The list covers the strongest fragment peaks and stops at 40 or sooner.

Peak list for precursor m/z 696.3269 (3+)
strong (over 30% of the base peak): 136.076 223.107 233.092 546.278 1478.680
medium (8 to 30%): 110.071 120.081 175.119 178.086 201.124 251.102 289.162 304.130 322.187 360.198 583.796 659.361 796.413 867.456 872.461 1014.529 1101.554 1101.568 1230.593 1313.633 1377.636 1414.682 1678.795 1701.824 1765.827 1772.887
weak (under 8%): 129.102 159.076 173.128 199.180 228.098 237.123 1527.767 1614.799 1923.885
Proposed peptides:
- YSASSLTM(ox)ESFAHLWAGGR - 0.99
Modifications: oxidation on M8
Formula: C92H135N25O29S
Theoretical neutral mass: 2085.9578 Da
Precursor mass error: +0.5 ppm
Cleavages seen: 16 of 18
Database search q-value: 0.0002
From protein: Heterogeneous nuclear ribonucleoprotein U (hnrnpub, Q5RHQ7)
Residues whose order the peaks leave open: S5-L6
Annotated peaks: 136.076 -> imm Y; 223.107 -> a2; 1478.680 -> y13; 233.092 -> b2-18; 546.278 -> y5; 796.413 -> y7; 659.361 -> y6; 251.102 -> b2; 1765.827 -> y16; 1414.682 -> y13-64; 867.456 -> y8; 1230.593 -> y11; 304.130 -> b3-18; 360.198 -> y4; 120.081 -> imm F; 1377.636 -> y12; 1701.824 -> y16-64; 1313.633 -> y12-64; 1678.795 -> y15; 1014.529 -> y9; 289.162 -> y3; 1101.554 -> y10; 322.187 -> AHL internal; 110.071 -> imm H; 201.124 -> SL internal; 175.119 -> y1; 173.128 -> SL-28 internal; 159.076 -> SA internal; 1614.799 -> y15-64; 1923.885 -> y18; 1527.767 -> y14-64

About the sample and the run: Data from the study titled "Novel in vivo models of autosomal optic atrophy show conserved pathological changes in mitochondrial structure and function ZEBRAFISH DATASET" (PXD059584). Species of origin: Danio rerio. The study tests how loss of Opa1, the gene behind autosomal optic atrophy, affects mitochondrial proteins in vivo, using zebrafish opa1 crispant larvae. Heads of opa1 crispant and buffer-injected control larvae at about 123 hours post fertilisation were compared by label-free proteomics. Experimental condition: material: larval heads. The peptides result from digestion with trypsin. The mass spectrometer was Q Exactive. Charge deconvolution was applied to those fragments whose charge was readable.